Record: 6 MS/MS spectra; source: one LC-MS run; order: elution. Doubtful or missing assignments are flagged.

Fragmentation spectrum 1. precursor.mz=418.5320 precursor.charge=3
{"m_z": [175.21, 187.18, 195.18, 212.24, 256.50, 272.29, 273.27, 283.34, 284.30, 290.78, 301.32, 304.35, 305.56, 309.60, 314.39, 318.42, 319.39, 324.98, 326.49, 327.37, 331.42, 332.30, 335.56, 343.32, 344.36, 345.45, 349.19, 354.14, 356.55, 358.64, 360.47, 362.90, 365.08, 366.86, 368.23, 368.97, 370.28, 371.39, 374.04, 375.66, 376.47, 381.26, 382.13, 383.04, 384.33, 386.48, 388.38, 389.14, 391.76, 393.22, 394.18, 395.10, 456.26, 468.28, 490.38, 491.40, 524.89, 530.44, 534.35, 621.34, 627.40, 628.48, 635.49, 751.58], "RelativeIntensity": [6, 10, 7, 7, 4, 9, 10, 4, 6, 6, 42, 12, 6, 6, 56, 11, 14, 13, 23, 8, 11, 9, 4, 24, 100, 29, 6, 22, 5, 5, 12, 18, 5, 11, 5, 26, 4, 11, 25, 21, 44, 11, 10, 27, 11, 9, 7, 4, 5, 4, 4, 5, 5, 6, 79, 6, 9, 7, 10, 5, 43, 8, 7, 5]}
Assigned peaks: [(187.18, "y2+"), (343.32, "y3+"), (490.38, "y4+"), (371.39, "y6++"), (301.32, "b3+"), (383.04, "b7++"), (456.26, "b8++"), (534.35, "b9++"), (283.34, "b3-H2O+"), (273.27, "a3+"), (314.39, "y5++ or b6++"), (627.40, "y5+ or b6+"), (491.40, "y4+ 13C")]
Best match: SGRDPNHFRPA (prob. 0.95)
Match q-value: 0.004
Taxon: Homo sapiens
Residues the ladder does not order: S1-R3, D4-P5, N6-H7, P10-A11

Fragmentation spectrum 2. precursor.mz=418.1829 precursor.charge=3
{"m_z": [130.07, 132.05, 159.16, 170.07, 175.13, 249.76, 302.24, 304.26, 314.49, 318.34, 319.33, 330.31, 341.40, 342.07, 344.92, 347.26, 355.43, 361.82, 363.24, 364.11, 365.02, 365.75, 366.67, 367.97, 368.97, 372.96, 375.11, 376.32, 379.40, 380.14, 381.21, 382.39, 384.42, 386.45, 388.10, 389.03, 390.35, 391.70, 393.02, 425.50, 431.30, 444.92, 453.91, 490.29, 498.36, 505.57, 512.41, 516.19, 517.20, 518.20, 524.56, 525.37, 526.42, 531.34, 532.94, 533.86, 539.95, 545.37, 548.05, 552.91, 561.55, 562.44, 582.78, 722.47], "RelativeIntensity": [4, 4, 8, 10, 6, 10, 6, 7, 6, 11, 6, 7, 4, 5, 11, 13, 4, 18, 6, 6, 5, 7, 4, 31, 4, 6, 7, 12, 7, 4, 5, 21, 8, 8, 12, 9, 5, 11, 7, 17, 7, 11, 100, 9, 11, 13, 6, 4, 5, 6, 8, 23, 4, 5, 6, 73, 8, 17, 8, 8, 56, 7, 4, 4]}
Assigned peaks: [(175.13, "y1+"), (304.26, "y2+"), (498.36, "y3+"), (249.76, "y3++"), (318.34, "y4++"), (722.47, "y5+"), (361.82, "y5++"), (453.91, "y7++"), (533.86, "y8++"), (347.26, "b2+"), (444.92, "y7-H2O++"), (159.16, "Imm-W")]
Best match: WC(cam)ALSHH(cam)ER (prob. 0.65)

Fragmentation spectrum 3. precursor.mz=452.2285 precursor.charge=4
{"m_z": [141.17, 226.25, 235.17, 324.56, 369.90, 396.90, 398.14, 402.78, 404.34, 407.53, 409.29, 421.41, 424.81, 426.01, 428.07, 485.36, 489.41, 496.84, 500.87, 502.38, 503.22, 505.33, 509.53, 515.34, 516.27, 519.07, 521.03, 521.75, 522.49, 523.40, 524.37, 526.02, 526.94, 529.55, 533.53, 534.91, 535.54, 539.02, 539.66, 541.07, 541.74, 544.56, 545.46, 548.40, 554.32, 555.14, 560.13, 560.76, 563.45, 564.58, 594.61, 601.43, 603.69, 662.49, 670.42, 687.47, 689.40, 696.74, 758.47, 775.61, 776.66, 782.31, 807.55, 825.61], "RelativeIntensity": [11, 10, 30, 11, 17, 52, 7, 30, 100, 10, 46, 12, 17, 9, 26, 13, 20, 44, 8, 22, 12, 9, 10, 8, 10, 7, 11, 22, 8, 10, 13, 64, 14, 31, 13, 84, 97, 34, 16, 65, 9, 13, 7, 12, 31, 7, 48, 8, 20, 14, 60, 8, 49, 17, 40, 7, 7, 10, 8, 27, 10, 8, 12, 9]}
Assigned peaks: [(534.91, "y8++"), (603.69, "y9++"), (402.78, "y9+++"), (696.74, "y11++"), (541.07, "y13+++"), (502.38, "b4+"), (601.43, "b5+"), (369.90, "b6++"), (554.32, "b13+++"), (226.25, "y2-H2O+"), (687.47, "y11-H2O++")]
Best match: (cam)-KDNSVHWERPQKPK (prob. 0.25); KD(cam)NSVHWERPQKPK (prob. 0.10); K(cam)DNSVHWERPQKPK (prob. 0.05)
The peaks do not settle the modification site.

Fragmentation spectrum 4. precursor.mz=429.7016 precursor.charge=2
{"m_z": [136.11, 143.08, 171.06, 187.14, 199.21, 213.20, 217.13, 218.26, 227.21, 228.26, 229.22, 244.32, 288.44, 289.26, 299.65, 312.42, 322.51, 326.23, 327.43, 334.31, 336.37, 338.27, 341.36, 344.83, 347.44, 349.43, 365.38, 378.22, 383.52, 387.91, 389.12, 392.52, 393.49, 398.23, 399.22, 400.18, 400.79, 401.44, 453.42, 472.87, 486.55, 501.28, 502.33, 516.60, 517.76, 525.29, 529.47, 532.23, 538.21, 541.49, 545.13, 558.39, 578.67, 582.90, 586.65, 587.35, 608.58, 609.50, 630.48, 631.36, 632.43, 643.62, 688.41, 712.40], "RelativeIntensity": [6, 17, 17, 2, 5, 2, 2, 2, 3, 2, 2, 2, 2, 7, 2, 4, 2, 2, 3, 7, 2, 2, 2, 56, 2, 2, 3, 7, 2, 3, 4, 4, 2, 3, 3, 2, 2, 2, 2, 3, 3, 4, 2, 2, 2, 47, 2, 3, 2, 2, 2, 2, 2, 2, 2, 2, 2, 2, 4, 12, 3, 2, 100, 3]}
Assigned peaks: [(378.22, "y3+"), (688.41, "y5+"), (344.83, "y5++"), (171.06, "b2+"), (712.40, "b6+"), (143.08, "a2+"), (136.11, "Imm-Y")]
Best match: AVFYC(cam)AK (prob. 0.90)
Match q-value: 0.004
Taxon: Homo sapiens
Residues the ladder does not order: A1-V2, F3-Y4, C5-A6

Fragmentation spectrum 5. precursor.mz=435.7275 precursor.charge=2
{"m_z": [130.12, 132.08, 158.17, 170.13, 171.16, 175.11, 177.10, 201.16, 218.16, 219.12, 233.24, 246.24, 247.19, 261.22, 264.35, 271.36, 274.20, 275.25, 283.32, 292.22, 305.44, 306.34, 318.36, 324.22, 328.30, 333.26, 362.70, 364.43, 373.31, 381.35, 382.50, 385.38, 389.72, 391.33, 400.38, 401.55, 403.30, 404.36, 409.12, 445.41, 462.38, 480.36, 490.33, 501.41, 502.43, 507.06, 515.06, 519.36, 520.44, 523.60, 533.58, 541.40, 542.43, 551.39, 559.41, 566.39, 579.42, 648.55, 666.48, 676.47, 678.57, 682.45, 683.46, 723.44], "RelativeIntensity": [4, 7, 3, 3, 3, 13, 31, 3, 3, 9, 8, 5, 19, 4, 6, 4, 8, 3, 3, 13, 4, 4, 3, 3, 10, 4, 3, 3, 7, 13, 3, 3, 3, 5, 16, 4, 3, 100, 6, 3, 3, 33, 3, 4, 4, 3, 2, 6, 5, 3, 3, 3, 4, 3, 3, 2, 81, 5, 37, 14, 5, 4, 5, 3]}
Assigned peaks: [(218.16, "y2+"), (381.35, "y3+"), (480.36, "y4+"), (579.42, "y5+"), (666.48, "y6+"), (292.22, "b2+"), (391.33, "b3+"), (490.33, "b4+"), (130.12, "y1-NH3+"), (201.16, "y2-NH3+"), (648.55, "y6-H2O+"), (274.20, "b2-H2O+"), (373.31, "b3-H2O+"), (177.10, "a1+"), (382.50, "y3+ 13C")]
Best match: (cam)-FSVVYAK (prob. 0.70)

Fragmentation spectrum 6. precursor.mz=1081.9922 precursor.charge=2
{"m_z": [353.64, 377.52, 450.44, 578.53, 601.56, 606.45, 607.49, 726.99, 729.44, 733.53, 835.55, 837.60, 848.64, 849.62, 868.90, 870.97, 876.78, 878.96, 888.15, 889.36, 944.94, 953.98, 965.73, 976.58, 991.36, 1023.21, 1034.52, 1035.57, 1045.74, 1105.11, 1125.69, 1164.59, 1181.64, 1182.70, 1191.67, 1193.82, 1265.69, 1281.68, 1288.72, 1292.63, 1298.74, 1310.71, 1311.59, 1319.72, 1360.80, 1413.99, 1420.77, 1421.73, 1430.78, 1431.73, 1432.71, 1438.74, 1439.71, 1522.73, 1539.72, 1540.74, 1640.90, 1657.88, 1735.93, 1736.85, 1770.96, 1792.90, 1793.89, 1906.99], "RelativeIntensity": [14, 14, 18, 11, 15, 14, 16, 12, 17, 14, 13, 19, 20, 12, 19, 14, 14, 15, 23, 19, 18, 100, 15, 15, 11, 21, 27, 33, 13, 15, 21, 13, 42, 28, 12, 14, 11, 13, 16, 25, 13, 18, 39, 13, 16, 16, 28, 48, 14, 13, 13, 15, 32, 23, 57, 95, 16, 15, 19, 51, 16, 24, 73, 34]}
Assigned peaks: [(733.53, "y6+"), (1034.52, "y8+"), (1181.64, "y9+"), (1310.71, "y10+"), (1438.74, "y11+"), (1539.72, "y12+"), (1735.93, "y14+"), (1792.90, "y15+"), (1430.78, "b12+"), (1657.88, "b14+"), (1164.59, "y9-NH3+"), (1292.63, "y10-H2O+"), (1420.77, "y11-H2O+"), (1421.73, "y11-NH3+"), (1522.73, "y12-NH3+"), (888.15, "y15-H2O++"), (606.45, "b6-H2O+"), (607.49, "b6-NH3+"), (835.55, "b8-H2O+"), (1298.74, "b11-NH3+"), (1640.90, "b14-NH3+"), (1182.70, "y9+ 13C"), (1431.73, "b12+ 13C")]
Best match: EQLGPVTQEFWDNLEKET (prob. 0.99)
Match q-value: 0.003
Residues the ladder does not order: E1-L3, P5-V6, W11-D12, N13-L14, E15-T18

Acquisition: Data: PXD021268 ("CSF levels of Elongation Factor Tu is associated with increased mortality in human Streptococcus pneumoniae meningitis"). The sample comes from Homo sapiens. Proteins were digested with trypsin. Instrument used: LTQ Orbitrap. Fragmentation used: CID. Fragment tolerance: 0.5 m/z.